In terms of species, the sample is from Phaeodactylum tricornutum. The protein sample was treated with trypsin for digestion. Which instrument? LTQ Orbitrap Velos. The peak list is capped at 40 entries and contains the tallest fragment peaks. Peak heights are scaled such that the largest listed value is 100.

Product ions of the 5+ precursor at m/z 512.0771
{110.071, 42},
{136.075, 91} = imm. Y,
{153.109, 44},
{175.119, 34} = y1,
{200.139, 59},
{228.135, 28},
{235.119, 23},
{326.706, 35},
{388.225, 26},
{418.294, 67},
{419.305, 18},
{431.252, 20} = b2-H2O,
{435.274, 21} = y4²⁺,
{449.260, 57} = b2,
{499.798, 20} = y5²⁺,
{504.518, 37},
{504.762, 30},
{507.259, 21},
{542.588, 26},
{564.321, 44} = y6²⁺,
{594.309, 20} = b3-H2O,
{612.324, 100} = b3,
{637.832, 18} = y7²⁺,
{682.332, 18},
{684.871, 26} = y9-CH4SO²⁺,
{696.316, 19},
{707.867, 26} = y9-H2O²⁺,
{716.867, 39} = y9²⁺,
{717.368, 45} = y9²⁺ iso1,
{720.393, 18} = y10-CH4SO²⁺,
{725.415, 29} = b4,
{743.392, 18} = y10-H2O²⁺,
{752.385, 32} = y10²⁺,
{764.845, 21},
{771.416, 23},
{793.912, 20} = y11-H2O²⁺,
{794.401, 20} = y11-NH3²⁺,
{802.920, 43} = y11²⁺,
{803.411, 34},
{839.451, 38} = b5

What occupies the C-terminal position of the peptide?
Arginine (R)

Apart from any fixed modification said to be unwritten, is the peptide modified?
Yes. Modification list: an iTRAQ 8-plex tag on the N-terminus, oxidation on M11 and an iTRAQ 8-plex tag on K16.

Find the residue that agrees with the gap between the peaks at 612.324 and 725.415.
Spacing 113.091 -> leucine or isoleucine (L/I), residue mass 113.084.

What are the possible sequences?
(itraq8)-GSYLNITAGTM(ox)EEVYK(itraq8)R
Estimated probability: 99%